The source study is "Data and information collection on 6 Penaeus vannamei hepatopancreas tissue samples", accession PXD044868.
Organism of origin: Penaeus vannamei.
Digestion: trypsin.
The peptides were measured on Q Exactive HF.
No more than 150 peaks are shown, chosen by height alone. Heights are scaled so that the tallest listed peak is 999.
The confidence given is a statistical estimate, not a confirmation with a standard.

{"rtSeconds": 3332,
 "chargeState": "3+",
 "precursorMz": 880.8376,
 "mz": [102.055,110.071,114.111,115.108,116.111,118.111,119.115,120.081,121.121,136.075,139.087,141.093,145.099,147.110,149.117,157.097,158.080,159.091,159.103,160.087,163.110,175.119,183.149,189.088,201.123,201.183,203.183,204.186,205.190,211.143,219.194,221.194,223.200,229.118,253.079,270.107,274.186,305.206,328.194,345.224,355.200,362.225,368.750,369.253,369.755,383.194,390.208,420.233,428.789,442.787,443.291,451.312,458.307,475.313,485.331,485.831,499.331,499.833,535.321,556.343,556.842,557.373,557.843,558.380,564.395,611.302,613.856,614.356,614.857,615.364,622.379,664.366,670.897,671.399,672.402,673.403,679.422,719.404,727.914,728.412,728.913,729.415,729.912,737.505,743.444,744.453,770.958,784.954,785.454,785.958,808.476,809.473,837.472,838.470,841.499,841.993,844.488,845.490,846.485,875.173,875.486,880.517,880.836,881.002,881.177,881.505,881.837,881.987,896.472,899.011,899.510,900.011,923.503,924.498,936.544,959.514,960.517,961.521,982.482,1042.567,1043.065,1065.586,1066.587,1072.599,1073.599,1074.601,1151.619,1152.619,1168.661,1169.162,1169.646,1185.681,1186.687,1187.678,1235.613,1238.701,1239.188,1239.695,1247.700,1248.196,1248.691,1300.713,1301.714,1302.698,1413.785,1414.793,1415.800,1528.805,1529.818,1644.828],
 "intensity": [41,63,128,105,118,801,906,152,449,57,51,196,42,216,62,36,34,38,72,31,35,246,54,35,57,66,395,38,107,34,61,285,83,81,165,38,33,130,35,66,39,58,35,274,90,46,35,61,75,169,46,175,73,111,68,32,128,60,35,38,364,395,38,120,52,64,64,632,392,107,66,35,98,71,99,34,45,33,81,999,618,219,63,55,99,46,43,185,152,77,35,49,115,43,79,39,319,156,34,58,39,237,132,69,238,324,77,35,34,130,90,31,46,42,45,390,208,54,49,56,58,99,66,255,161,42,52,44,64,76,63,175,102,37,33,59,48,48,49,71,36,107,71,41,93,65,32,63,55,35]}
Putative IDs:
- (itraq8)-K(itraq8)FLDDLDLLDTADVLAVR, 0.99
Calculated monoisotopic mass: 2639.4995 Da | Backbone bonds with an ion: 17 of 17 | Protein: glutamate carboxypeptidase II (C7M84_003149, A0A423TNU3) | Species: Penaeus vannamei | Measured neutral mass: 2639.491 Da | Cleavage: one end was not made by the enzyme | Residues whose order the peaks leave open: none
Labelled peaks: y1 at 175.119 | y2 at 274.186 | y3 at 345.224 | y4 at 458.307 | y5 at 557.373 | y6 at 672.402 | y7 at 743.444 | y8 at 844.488 | y9 at 959.514 | y10 at 1072.599 | y11 at 1185.681 | y12 at 1300.713 | y13 at 1413.785 | y14 at 1528.805 | b1 at 737.505 | b1++ at 369.253 | b2++ at 442.787 | b3++ at 499.331 | b4++ at 556.842 | b5++ at 614.356 | b6++ at 670.897 | b7++ at 728.412 | b8++ at 784.954 | b9++ at 841.499 | b10++ at 899.011 | b13++ at 1042.567 | y3-NH3 at 328.194 | y11-NH3 at 1168.661 | b7-H2O++ at 719.404 | precursor-NH3+++ at 875.173 | precursor+++ at 880.836 | internal LD-CO at 201.123 | internal LD at 229.118 | tag reporter at 114.111 | tag reporter at 115.108 | tag reporter at 116.111 | tag reporter at 118.111 | tag reporter at 119.115 | tag reporter at 121.121 | b1++ isotope at 369.755 | b2++ isotope at 443.291 | b3++ isotope at 499.833 | y5 isotope at 558.380 | b5++ isotope at 614.857 | b5++ 2nd isotope at 615.364 | b6++ isotope at 671.399 | y6 isotope at 673.403 | b7++ isotope at 728.913 | b7++ 2nd isotope at 729.415 | b7++ 3rd isotope at 729.912 | y7 isotope at 744.453 | b8++ isotope at 785.454 | b8++ 2nd isotope at 785.958 | y8 isotope at 845.490 | precursor+++ isotope at 881.177 | precursor+++ 2nd isotope at 881.505 | precursor+++ 3rd isotope at 881.837 | b10++ isotope at 899.510 | b10++ 2nd isotope at 900.011 | y9 isotope at 960.517 | y9 2nd isotope at 961.521 | b13++ isotope at 1043.065 | y10 isotope at 1073.599 | y10 2nd isotope at 1074.601 | y11 isotope at 1186.687 | y12 isotope at 1301.714 | y13 isotope at 1414.793 | y13 2nd isotope at 1415.800 | y14 isotope at 1529.818